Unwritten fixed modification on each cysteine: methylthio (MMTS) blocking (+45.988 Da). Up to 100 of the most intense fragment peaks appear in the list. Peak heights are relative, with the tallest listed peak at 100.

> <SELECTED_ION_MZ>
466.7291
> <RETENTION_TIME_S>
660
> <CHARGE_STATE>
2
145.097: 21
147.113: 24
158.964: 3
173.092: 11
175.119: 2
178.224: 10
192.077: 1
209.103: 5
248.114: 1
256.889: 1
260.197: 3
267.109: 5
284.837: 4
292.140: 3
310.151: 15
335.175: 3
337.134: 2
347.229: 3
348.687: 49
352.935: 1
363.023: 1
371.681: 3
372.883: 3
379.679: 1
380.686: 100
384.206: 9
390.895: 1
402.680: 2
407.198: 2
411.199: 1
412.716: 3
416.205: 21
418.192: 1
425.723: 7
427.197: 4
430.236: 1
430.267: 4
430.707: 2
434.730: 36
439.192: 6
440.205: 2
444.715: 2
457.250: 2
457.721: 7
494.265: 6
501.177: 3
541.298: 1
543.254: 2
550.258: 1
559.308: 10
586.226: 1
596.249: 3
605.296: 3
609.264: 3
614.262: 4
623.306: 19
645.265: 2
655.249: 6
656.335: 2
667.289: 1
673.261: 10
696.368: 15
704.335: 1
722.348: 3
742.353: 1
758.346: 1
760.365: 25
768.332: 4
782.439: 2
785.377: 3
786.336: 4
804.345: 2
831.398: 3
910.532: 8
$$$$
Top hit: TAHEM[Oxidation]SLK
Confidence: confident
Monoisotopic mass: 931.4433 Da
Precursor error: +0.4 ppm
Intensity explained: 82%
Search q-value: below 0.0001
Neutral mass: 931.444 Da
Residues whose order the peaks leave open: none
Peaks accounted for:
145.097: a2
147.113: y1
173.092: b2
209.103: internal AH
260.197: y2
267.109: internal HE
292.140: b3-H2O
310.151: b3
337.134: b6^2+
347.229: y3
348.687: y6-CH4SO^2+
371.681: y6-H2O^2+
380.686: y6^2+
384.206: y7-CH4SO^2+
407.198: y7-H2O^2+
411.199: a4
416.205: y7^2+
430.267: y4-CH4SO
434.730: p-CH4SO^2+
439.192: b4
457.721: p-H2O^2+
494.265: y4
501.177: internal HEM[Oxidation]S
559.308: y5-CH4SO
586.226: b5
605.296: y5-H2O
609.264: b6-CH4SO
623.306: y5
645.265: a6
655.249: b6-H2O
673.261: b6
696.368: y6-CH4SO
722.348: b7-CH4SO
742.353: y6-H2O
760.365: y6
768.332: b7-H2O
831.398: y7

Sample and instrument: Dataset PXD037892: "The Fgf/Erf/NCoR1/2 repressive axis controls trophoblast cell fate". Source species: Mus musculus. Conditions of this sample: strain: TSGFP trophoblast stem cell line; material: trophoblast stem cells; genotype: Tbl1x-3xFlag overexpression; treatment: PD0325901; dose: 3 µM; extract: anti-FLAG co-immunoprecipitation of nuclear extract, on-bead digest; method: Orbitrap Fusion Lumos. Proteolysis: trypsin. Ion dissociation was performed by HCD.